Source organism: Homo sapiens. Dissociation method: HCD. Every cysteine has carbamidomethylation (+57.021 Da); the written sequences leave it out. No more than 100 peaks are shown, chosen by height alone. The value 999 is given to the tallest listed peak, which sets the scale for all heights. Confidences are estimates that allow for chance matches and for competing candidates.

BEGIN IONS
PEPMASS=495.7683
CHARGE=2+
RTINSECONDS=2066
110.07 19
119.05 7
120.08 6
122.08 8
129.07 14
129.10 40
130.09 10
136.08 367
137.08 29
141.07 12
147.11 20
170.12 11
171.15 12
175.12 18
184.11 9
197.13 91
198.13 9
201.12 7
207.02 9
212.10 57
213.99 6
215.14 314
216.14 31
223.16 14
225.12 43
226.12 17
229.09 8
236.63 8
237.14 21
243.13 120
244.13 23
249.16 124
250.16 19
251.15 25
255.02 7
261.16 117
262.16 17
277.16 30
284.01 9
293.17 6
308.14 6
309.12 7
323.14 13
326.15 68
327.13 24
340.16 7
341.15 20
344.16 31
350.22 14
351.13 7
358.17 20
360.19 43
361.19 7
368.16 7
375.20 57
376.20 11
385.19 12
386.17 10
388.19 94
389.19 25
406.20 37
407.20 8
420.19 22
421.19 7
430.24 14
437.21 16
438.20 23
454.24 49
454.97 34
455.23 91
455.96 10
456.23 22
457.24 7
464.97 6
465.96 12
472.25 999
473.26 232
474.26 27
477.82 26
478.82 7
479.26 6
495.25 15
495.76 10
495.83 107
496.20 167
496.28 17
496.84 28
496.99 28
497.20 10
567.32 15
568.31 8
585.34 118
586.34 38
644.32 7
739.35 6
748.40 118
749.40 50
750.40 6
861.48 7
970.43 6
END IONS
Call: ELYIPNNK
Certainty: 99%
Mods: none; Chemical formula: C45H71N11O14; Theoretical neutral mass: 989.5182 Da; Precursor error: +3.9 ppm; Matched intensity: 75%; Bond coverage: 7 of 7; Source protein: Cytohesin-2 (CYTH2, Q99418); Position in protein: 324-331; Measured neutral mass: 989.522 Da
Marked peaks:
* 129.10 = y1-H2O
* 130.09 = y1-NH3
* 136.08 = Y immonium
* 137.08 = Y immonium isotope
* 147.11 = y1
* 184.11 = internal-PN-CO
* 212.10 = internal-PN
* 215.14 = a2
* 216.14 = a2 isotope
* 225.12 = b2-H2O
* 229.09 = internal-NN
* 236.63 = y4++
* 243.13 = b2
* 249.16 = internal-LY-CO
* 250.16 = internal-LY-CO isotope
* 261.16 = y2
* 262.16 = y2 isotope
* 277.16 = internal-LY
* 293.17 = y5++
* 326.15 = internal-PNN
* 358.17 = y3-NH3
* 375.20 = y3
* 376.20 = y3 isotope
* 388.19 = b3-H2O
* 389.19 = b3-H2O isotope
* 406.20 = b3
* 407.20 = b3 isotope
* 454.24 = y4-H2O
* 455.23 = y4-NH3
* 456.23 = y4-NH3 isotope
* 472.25 = y4
* 473.26 = y4 isotope
* 474.26 = y4 2nd isotope
* 568.31 = y5-NH3
* 585.34 = y5
* 586.34 = y5 isotope
* 748.40 = y6
* 749.40 = y6 isotope
* 750.40 = y6 2nd isotope
* 861.48 = y7